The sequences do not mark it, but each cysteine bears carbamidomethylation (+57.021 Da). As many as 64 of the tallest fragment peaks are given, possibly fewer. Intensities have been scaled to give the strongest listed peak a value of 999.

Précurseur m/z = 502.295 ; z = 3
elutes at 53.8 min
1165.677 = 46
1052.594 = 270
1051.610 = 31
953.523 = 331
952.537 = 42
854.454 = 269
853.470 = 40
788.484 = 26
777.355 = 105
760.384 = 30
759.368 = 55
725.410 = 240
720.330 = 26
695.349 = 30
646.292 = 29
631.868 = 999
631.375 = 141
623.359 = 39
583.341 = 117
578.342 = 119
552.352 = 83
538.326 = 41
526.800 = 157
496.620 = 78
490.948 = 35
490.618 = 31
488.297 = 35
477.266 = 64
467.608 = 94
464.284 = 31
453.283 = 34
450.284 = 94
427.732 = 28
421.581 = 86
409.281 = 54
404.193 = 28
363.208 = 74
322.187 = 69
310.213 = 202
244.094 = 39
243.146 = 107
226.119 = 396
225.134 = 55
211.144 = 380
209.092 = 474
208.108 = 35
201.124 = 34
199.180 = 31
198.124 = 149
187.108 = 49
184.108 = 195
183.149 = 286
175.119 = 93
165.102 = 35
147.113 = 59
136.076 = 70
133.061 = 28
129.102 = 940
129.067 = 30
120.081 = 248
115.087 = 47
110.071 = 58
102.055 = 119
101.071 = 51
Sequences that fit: {"NKPLVVEFQKFR": "confident"}
Modifications: none; Molecular formula: C71H113N19O17; Calculated monoisotopic mass: 1503.8562 Da; Intensity explained: 63%; Backbone bonds with an ion: 10 of 11
Interpreted peaks: 101.071: Q immonium; 102.055: E immonium; 120.081: F immonium; 175.119: y1; 183.149: int(PL-CO); 211.144: int(PL); 225.134: b2-H2O; 226.119: b2-NH3; 243.146: b2; 310.213: int(PLV); 322.187: y2; 363.208: y5^2+; 409.281: int(PLVV); 421.581: y10^3+; 427.732: y6^2+; 450.284: y3; 453.283: b4; 477.266: y7^2+; 496.620: p-NH3^3+; 526.800: y8^2+; 538.326: int(PLVVE); 552.352: b5; 578.342: y4; 583.341: y9^2+; 623.359: y10-NH3^2+; 631.868: y10^2+; 725.410: y5; 854.454: y6; 953.523: y7; 1052.594: y8; 1165.677: y9

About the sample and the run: Experimental condition: material: tempeh; extract: SDS lysate, S-Trap tryptic peptides. Protease: trypsin. Fragment spectra were generated by HCD and measured on Orbitrap Exploris 480.